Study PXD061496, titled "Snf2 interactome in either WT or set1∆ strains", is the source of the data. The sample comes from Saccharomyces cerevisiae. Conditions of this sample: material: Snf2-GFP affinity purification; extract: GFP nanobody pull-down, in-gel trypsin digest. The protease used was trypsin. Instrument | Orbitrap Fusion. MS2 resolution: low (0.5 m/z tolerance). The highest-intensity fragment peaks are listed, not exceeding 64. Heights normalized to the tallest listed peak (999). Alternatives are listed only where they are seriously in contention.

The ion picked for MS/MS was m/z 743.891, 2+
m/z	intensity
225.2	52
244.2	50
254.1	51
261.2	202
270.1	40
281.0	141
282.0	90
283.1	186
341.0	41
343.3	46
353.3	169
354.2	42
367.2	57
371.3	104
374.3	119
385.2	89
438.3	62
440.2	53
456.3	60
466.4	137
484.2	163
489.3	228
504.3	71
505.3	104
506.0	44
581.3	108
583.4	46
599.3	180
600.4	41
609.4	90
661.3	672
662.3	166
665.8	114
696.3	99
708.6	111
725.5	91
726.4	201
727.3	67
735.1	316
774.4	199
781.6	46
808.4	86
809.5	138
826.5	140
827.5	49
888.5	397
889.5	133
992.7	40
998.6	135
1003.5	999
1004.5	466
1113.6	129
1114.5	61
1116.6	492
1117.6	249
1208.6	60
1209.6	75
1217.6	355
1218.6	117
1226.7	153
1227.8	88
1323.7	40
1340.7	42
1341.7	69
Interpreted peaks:
* 244.2 = y2-NH3
* 261.2 = y2
* 270.1 = b3
* 343.3 = a4
* 353.3 = b4-H2O
* 371.3 = b4
* 374.3 = y3
* 456.3 = a5
* 466.4 = b5-H2O
* 484.2 = b5
* 489.3 = y4
* 581.3 = b6-H2O
* 599.3 = b6
* 600.4 = b6 13C
* 609.4 = y10²⁺
* 661.3 = y5
* 662.3 = y5 13C
* 696.3 = b7-NH3
* 735.1 = prec-H2O²⁺
* 774.4 = y6
* 808.4 = b8-H2O
* 809.5 = b8-NH3
* 826.5 = b8
* 827.5 = b8 13C
* 888.5 = y7
* 889.5 = y7 13C
* 998.6 = b9
* 1003.5 = y8
* 1004.5 = y8 13C
* 1113.6 = b10
* 1114.5 = b10 13C
* 1116.6 = y9
* 1117.6 = y9 13C
* 1208.6 = b11-H2O
* 1209.6 = b11-NH3
* 1217.6 = y10
* 1218.6 = y10 13C
* 1226.7 = b11
* 1227.8 = b11 13C
* 1323.7 = b12-NH3
* 1340.7 = b12
Putative peptide: VGLTLDNID(cam)DINK (high)
Bonds covered: 10 of 12 | Source protein: Actin-like protein ARP9 (ARP9, Q05123) | Position in protein: 313-325 | Species: Saccharomyces cerevisiae | Neutral mass: 1485.767 Da